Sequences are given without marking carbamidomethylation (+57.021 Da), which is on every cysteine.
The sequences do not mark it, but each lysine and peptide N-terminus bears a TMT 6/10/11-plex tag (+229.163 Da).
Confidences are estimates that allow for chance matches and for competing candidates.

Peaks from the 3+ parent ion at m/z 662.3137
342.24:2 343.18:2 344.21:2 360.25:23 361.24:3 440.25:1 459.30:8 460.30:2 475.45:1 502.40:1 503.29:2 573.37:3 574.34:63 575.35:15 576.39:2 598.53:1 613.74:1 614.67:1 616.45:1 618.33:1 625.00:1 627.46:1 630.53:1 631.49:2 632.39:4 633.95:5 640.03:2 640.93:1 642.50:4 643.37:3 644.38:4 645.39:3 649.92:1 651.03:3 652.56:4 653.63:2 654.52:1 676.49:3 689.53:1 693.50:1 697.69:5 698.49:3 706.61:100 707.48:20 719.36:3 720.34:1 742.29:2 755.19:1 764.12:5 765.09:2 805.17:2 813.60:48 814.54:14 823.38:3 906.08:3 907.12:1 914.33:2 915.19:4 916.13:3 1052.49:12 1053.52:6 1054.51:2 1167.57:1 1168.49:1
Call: NDDPAHACRPFDQGR (99%)
PTMs: only the fixed ones; Share of listed intensity explained: 66%; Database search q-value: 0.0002; From protein: 3-oxoacyl-[acyl-carrier-protein] synthase 2 (Synpcc7942_0537, Q31QV0); Protein positions: 216-230; Measured neutral mass: 1983.919 Da
Fragment matches: 360.25 y3, 719.36 y6, 706.61 y12²⁺, 764.12 y13²⁺, 459.30 b2, 574.34 b3, 742.29 b5, 633.95 b9²⁺, 813.60 b12²⁺, 906.08 b14²⁺, 343.18 y3-NH3, 361.24 y3 13C, 460.30 b2 13C, 575.35 b3 13C, 720.34 y6 13C

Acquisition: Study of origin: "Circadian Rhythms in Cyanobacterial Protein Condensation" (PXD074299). Species sampled: Synechococcus elongatus PCC 7942 = FACHB-805. Protein cleavage by trypsin. Fragment spectra were generated by CID and measured on Orbitrap Fusion Lumos. Fragment tolerance: 0.5 m/z.